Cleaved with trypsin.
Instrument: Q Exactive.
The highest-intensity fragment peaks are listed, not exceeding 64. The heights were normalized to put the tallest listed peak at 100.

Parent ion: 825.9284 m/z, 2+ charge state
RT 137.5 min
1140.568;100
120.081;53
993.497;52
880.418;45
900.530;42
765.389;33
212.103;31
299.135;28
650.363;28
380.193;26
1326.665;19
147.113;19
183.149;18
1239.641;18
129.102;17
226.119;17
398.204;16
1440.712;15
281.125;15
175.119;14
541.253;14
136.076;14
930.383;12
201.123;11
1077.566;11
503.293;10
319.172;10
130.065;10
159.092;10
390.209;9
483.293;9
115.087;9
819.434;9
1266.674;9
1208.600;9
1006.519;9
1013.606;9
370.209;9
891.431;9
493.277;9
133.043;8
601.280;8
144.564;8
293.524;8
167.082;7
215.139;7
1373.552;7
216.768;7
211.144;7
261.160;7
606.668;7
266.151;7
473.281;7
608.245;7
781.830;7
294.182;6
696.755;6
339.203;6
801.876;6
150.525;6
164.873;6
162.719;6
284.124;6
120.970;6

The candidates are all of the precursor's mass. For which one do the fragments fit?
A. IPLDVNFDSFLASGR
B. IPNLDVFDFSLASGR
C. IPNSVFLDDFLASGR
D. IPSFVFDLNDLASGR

The answer is C, IPNSVFLDDFLASGR. Series b and y, matched ions: 7 for A, 7 for B, 13 for C and 6 for D.

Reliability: firm, 99%
Fragment annotation: 120.08 (imm F); 175.12 (y1); 183.15 (a2); 211.14 (b2); 212.10 (internal PN); 261.16 (internal FL); 281.13 (internal PNS-H2O); 299.14 (internal PNS); 319.17 (y3); 390.21 (y4); 398.20 (internal PNSV); 493.28 (b5-H2O); 503.29 (y5); 650.36 (y6); 765.39 (y7); 880.42 (y8); 993.50 (y9); 1140.57 (y10); 1239.64 (y11); 1326.67 (y12); 1440.71 (y13)